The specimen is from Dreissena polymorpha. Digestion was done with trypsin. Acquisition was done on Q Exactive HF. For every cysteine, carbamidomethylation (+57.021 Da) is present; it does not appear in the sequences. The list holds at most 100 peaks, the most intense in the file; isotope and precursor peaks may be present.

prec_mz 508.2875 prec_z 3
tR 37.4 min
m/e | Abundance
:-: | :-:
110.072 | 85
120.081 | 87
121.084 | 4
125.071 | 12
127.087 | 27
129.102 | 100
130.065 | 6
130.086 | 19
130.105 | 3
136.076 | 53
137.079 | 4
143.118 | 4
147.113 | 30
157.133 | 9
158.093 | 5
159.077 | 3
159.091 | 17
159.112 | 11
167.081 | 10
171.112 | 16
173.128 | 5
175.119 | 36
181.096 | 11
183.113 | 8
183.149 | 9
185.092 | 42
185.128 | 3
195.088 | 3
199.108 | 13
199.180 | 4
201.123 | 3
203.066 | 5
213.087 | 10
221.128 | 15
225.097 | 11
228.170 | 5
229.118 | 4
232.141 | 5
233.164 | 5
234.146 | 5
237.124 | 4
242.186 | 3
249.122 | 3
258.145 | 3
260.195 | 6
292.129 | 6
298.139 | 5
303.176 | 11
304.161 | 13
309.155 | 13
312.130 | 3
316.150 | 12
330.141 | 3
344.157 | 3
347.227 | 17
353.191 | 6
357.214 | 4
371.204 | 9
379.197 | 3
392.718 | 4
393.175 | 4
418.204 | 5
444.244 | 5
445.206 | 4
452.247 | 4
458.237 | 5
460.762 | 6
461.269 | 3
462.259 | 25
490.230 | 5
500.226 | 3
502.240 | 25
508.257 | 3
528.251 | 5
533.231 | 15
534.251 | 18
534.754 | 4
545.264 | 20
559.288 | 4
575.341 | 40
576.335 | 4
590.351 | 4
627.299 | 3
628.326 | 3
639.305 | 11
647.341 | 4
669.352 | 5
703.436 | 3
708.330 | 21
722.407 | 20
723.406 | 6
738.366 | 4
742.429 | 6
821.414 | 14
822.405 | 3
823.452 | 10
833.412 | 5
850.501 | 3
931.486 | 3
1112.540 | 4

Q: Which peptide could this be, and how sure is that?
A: KVKETNTFIDSLK
Confidence: confident, 99%

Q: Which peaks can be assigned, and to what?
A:
ion	m/z
y1+	147.113
y2+	260.195
y3+	347.227
y4+	462.259
y5+	575.341
y6+	722.407
y7+	823.452
b2+	228.170
y1-H2O+	129.102
y1-NH3+	130.086
y2-H2O+	242.186
y4-H2O+	444.244
y6-NH3++	353.191
b7-NH3++	392.718
b8-NH3+	931.486
int(IDS-H2O)	298.139
int(IDS)	316.150
int(VKE)	357.214
immonium F	120.081
immonium F isotope	121.084
y1-H2O+ isotope	130.105
y6+ isotope	723.406

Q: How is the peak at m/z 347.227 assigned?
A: m/z 347.227 = y3+; the last 3 residues (SLK), charge 1+.

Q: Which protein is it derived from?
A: Apple domain-containing protein (DPMN_079678, A0A9D3YTL4), residues 59 to 71.

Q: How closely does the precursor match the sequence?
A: The m/z should be 508.2874 in theory, so the error is +0.3 ppm.

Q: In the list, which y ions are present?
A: y1, y2, y3, y4, y5, y6 and y7.